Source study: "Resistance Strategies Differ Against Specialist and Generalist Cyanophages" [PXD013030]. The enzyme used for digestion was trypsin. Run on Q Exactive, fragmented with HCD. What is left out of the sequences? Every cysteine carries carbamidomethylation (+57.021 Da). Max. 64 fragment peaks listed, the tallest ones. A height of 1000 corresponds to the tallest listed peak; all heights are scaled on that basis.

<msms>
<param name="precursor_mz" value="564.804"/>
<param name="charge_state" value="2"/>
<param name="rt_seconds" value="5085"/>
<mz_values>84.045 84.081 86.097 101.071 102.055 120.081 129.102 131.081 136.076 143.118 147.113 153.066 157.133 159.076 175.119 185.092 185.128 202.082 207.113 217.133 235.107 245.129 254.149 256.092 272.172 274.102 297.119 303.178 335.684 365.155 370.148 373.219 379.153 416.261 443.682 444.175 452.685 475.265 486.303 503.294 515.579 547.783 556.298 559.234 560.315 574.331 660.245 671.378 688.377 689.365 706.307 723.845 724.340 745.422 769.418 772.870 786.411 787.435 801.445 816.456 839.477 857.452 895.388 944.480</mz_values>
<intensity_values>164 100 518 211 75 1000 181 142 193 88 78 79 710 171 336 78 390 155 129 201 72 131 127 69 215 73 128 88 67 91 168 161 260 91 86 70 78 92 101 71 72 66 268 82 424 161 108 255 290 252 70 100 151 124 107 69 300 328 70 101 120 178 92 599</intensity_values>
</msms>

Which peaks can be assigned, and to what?
175.119 (y(1)), 272.172 (y(2)), 373.219 (y(3)), 486.303 (y(4)), 671.378 (y(6)), 786.411 (y(7)), 944.480 (y(9)), 185.128 (b(2)), 254.149 (b(3)-H2O), 157.133 (a(2)), 256.092 (SAD-H2O internal), 274.102 (SAD internal), 84.045 (immonium Q-NH3), 86.097 (immonium L/I), 101.071 (immonium Q)

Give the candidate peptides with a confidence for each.
ALSADGQLTPR (prob. 0.99)

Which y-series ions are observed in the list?
y1, y2, y3, y4, y6, y7 and y9.

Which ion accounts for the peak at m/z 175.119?
m/z 175.119 represents y(1), namely the last residue (R), charge 1+.

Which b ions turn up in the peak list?
b2.

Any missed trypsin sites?
None present.